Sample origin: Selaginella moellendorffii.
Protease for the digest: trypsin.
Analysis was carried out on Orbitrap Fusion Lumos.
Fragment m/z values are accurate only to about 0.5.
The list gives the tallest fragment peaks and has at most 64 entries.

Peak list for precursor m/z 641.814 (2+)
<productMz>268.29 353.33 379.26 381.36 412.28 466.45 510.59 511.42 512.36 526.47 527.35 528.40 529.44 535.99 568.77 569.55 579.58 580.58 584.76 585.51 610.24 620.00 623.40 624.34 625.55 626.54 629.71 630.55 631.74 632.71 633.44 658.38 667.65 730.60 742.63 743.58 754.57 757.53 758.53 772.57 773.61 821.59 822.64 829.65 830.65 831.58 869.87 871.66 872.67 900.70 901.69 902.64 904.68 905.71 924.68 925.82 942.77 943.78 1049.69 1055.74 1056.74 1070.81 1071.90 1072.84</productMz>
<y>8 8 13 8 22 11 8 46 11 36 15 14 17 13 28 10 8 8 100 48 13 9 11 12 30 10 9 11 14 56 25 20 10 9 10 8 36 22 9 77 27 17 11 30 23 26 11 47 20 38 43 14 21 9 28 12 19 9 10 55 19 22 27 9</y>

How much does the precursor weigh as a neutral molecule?
1281.613 Da, which is the difference m/z − 1.00728 multiplied by 2.

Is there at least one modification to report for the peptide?
Affirmative: oxidation on M10.

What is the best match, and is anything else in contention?
DPQAVFVFGM(ox)R (99%)

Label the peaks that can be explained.
y3	379.26
b4	412.28
b5	511.42
b5 isotope	512.36
y4	526.47
y4 isotope	527.35
y9++	535.99
y10++	584.76
y5	625.55
y5 isotope	626.54
a6	630.55
prec-H2O++	632.71
b7	757.53
b7 isotope	758.53
y6	772.57
y6 isotope	773.61
y7	871.66
y7 isotope	872.67
b8	904.68
b8 isotope	905.71
y8	942.77
y8 isotope	943.78
y9	1070.81